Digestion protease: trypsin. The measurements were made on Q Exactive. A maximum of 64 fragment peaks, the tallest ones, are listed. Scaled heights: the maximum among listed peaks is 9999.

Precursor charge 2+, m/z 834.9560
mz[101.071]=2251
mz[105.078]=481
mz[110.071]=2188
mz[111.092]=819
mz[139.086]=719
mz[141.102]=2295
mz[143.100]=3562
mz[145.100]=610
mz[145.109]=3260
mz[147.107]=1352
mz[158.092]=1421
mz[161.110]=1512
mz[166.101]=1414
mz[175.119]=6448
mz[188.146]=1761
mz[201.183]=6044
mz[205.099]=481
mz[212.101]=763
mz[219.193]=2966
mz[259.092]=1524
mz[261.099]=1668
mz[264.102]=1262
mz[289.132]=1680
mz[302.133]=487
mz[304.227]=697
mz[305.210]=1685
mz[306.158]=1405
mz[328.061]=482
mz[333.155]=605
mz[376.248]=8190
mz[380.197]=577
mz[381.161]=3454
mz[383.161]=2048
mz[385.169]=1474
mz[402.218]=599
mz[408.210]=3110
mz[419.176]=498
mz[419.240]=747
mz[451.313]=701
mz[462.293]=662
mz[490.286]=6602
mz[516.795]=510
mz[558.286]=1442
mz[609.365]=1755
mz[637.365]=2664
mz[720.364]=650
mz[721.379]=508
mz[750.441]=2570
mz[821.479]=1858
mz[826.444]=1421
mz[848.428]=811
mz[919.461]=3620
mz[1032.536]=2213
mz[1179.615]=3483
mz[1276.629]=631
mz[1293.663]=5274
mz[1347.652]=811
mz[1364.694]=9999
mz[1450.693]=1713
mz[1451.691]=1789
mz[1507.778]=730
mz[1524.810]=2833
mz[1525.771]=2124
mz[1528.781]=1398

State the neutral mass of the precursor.
Neutral mass: 1667.897 Da; formula: (m/z − 1.00728) × 2.

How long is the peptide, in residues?
12 residues long.

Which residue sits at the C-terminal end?
Arginine (R)

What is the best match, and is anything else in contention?
[iTRAQ8plex]-ANFLAQTEALMR
Probability correct: 99%

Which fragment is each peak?
376.248 = b_1, 490.286 = b_2, 175.119 = y_1, 1293.663 = y_11, 919.461 = y_8, 1179.615 = b_8, 637.365 = b_3, 750.441 = b_4, 101.071 = Q immonium, 1032.536 = y_9, 821.479 = b_5, 609.365 = a_3, 305.210 = tag ion, 289.132 = y_2-NH3, 158.092 = y_1-NH3, 826.444 = parent-NH3^2, 306.158 = y_2, 848.428 = y_7, 419.240 = y_3, 462.293 = a_2, 720.364 = y_6, 1276.629 = y_11-NH3, 402.218 = y_3-NH3, 302.133 = int TEA

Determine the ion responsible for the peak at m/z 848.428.
The peak at m/z 848.428 is y_7: the last 7 residues (QTEALMR), charge 1+.

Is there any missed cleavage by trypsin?
Missed sites: 0.

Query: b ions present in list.
b1, b2, b3, b4, b5 and b8.